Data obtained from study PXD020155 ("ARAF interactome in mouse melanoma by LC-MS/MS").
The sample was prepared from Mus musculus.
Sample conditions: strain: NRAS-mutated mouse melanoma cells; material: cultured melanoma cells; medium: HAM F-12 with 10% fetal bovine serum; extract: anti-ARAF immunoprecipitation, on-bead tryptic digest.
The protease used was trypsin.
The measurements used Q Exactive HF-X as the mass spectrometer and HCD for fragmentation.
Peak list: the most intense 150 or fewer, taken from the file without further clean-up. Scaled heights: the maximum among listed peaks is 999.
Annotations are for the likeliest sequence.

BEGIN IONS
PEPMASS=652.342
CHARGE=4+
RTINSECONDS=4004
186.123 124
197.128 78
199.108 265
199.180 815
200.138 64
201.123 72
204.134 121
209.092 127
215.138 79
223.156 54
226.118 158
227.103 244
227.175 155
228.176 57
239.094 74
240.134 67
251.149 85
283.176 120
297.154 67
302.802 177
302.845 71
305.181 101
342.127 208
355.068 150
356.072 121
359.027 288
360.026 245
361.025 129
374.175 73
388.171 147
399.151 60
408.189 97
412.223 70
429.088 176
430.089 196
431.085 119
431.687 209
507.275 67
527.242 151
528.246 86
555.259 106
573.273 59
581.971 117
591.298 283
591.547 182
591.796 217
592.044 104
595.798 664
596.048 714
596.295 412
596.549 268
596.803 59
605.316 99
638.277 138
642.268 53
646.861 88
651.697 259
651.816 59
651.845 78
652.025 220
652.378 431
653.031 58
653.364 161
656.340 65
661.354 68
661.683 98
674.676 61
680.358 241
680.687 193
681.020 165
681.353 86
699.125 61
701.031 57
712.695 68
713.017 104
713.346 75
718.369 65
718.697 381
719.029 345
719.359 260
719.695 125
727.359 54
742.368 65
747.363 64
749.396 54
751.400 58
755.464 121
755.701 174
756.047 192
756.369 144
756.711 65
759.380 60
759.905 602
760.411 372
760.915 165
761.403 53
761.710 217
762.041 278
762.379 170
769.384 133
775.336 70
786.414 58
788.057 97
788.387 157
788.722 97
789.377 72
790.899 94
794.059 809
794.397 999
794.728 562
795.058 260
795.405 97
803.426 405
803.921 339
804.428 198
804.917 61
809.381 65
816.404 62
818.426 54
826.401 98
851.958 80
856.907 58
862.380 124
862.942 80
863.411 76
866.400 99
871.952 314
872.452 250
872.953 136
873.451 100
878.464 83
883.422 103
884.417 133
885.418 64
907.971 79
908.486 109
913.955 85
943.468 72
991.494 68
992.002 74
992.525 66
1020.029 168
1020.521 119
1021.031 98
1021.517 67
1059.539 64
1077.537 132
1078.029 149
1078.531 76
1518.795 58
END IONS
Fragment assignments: 204.134 -> y2 +GK; 305.181 -> y3 +T; 408.189 -> y4 +C; 555.259 -> y5 +F; 646.861 -> y11^2; 1518.795 -> y13 +PE; 759.905 -> y13^2; 803.426 -> y14^2 +S; 871.952 -> y15^2 +H; 605.316 -> y16^3 +A; 661.354 -> y18^3 +PA; 1020.029 -> y19^2 +G; 680.358 -> y19^3; 1077.537 -> y20^2 +D; 718.697 -> y20^3; 761.710 -> y21^3 +E; 794.059 -> y22^3 +P; 595.798 -> y22^4; 227.175 -> b2 +LI; 186.123 -> y2-H2O; 751.400 -> y13-NH3^2; 862.942 -> y15-H2O^2; 826.401 -> b16-H2O^2; 199.180 -> a2; 226.118 -> internal-GPA; 240.134 -> internal-PAA; 297.154 -> internal-GPAA; 342.127 -> internal-PED; 399.151 -> internal-PEDG; 228.176 -> b2 13C; 596.048 -> y22^4 13C; 596.295 -> y22^4 13C2; 596.549 -> y22^4 13C3; 661.683 -> y18^3 13C; 680.687 -> y19^3 13C; 681.020 -> y19^3 13C2; 681.353 -> y19^3 13C3; 719.029 -> y20^3 13C; 719.359 -> y20^3 13C2; 719.695 -> y20^3 13C3; 760.411 -> y13^2 13C; 760.915 -> y13^2 13C2; 762.041 -> y21^3 13C; 762.379 -> y21^3 13C2; 794.397 -> y22^3 13C; 794.728 -> y22^3 13C2; 795.058 -> y22^3 13C3; 803.921 -> y14^2 13C; 804.428 -> y14^2 13C2; 872.452 -> y15^2 13C; 872.953 -> y15^2 13C2; 873.451 -> y15^2 13C3; 1078.029 -> y20^2 13C; 1078.531 -> y20^2 13C2
Match: LIPEDGPAAHSPEQVQRLIFCTGK, 0.99
Modified residues: none; Cleavages seen: 14 of 23; Protein match: 2-oxoglutarate dehydrogenase-like, mitochondrial (Ogdhl, E9Q7L0); Protein positions: 889-912; Species: Mus musculus; Measured neutral mass: 2605.339 Da